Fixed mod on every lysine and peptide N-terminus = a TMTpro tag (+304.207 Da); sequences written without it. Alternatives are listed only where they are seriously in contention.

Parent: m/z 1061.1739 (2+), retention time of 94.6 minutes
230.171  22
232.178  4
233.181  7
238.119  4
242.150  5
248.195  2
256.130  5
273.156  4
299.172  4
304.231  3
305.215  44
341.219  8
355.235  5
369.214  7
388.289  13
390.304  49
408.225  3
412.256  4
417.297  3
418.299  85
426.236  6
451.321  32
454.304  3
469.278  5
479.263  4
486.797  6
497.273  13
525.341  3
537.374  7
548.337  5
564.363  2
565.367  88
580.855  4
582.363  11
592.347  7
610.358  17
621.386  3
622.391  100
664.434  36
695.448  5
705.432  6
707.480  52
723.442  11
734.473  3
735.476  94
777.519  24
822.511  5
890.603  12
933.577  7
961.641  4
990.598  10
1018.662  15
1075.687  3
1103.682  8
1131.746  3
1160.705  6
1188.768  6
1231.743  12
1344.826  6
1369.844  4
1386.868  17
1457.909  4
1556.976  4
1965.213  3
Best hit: IFGLPTGLGALLVNK
Estimated probability: 99%
Modifications: only the fixed ones | Formula: C88[13C]14H171N19[15N]4O24 | Calculated monoisotopic mass: 2120.3218 Da | Mass error: +5.4 ppm | Share of listed intensity explained: 82% | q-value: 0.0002 | Protein: Molybdenum cofactor sulfurase (Mocos, Q14CH1) | Precursor neutral mass: 2120.333 Da
Ions assigned:
238.119	PTG-H2O internal
242.150	LGA internal
256.130	PTG internal
299.172	GLGA internal
305.215	intact tag
355.235	LGAL internal
369.214	GLPT internal
390.304	a1
418.299	b1
426.236	PTGLG internal
451.321	y1
497.273	PTGLGA internal
537.374	a2
548.337	y2-NH3
565.367	b2
622.391	b3
664.434	y3
707.480	a4
735.476	b4
777.519	y4
890.603	y5
933.577	b6
961.641	y6
990.598	b7
1018.662	y7
1075.687	a8
1103.682	b8
1131.746	y8
1160.705	b9
1188.768	y9
1231.743	b10
1344.826	b11
1369.844	y11-NH3
1386.868	y11
1457.909	b12
1556.976	b13

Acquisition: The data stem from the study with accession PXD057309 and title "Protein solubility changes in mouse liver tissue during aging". Sample organism: Mus musculus. Sample conditions: run type: fraction series; material: liver; fraction: 40. The protease here was trypsin. Instrument: Orbitrap Exploris 480; fragmentation: HCD.